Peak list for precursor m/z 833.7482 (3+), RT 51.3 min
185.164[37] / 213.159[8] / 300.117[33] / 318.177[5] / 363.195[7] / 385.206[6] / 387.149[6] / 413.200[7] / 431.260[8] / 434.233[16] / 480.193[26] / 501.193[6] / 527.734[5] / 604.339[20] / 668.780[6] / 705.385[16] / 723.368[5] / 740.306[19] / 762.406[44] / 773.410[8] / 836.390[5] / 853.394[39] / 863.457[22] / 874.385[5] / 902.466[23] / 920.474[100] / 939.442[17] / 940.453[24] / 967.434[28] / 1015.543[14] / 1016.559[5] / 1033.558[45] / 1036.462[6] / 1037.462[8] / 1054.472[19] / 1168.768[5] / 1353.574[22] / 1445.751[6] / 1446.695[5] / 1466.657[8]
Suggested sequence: HNNNPYLNSPSDILGTGTGIASTR
Match confidence: 0.99
Modified residues: none
Molecular formula: C105H167N33O38
Monoisotopic mass: 2498.2150 Da
Error: +3.1 ppm
Matched intensity: 80%
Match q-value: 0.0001
Protein: Serine/threonine-protein kinase PTK2/STK2 (PTK2, P47116)
Protein positions: 114-137
Identified fragments: 300.117 internal PSD, 363.195 y3, 387.149 internal SPSD, 413.200 internal PSDI, 434.233 y4, 480.193 b4, 527.734 b9 2+, 604.339 y6, 668.780 b12-NH3 2+, 705.385 y7, 740.306 b6, 762.406 y8, 853.394 b7, 863.457 y9, 902.466 y10-H2O, 920.474 y10, 939.442 b18-H2O 2+, 967.434 b8, 1015.543 y11-H2O, 1033.558 y11, 1036.462 b9-H2O, 1054.472 b9, 1353.574 b12, 1445.751 y15, 1466.657 b13

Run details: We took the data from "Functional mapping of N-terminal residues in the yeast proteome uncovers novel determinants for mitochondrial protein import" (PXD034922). Sample: Saccharomyces cerevisiae. Experimental condition: strain: BY4741; material: cells; genotype: ARD1-protein A tagged; treatment: bait Ard1p (NatA); extract: IgG affinity purification of translating ribosomes (sel-TRAP). Enzyme: trypsin. MS instrument: Q Exactive | fragmentation: HCD.